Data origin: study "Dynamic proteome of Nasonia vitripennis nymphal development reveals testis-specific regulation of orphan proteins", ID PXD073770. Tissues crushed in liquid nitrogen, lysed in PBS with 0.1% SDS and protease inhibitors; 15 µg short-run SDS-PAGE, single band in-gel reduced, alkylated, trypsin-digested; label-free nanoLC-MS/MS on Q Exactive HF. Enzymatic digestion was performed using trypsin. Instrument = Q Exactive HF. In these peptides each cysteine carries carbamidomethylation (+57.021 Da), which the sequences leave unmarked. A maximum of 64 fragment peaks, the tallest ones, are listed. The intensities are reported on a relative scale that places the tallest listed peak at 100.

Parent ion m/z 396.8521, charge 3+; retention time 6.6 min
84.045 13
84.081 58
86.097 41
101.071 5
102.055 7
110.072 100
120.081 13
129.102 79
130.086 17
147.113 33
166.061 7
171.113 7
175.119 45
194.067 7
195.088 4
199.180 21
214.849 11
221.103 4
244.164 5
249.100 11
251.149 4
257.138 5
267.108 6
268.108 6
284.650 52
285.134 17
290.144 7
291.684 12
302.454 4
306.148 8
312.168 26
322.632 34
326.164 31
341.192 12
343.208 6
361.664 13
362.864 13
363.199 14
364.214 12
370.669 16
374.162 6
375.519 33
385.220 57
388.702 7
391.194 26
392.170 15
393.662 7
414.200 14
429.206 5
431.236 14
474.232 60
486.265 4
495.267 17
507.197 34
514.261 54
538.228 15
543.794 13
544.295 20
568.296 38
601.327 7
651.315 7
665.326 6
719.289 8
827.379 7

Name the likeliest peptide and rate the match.
1. RIDEHM[Oxidation]TDR, confident

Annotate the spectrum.
175.119  y1
290.144  y2
391.194  y3
538.228  y4
385.220  b3
514.261  b4
651.315  b5
326.164  b5^2
374.162  y3-17
474.232  y4-64
393.662  y6-18^2
486.265  a4
375.519  prec-64^3
84.045  E-18 immonium
86.097  L/I immonium
102.055  E immonium
110.072  H immonium

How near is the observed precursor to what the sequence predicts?
Computed m/z 396.8524, giving -0.7 ppm error.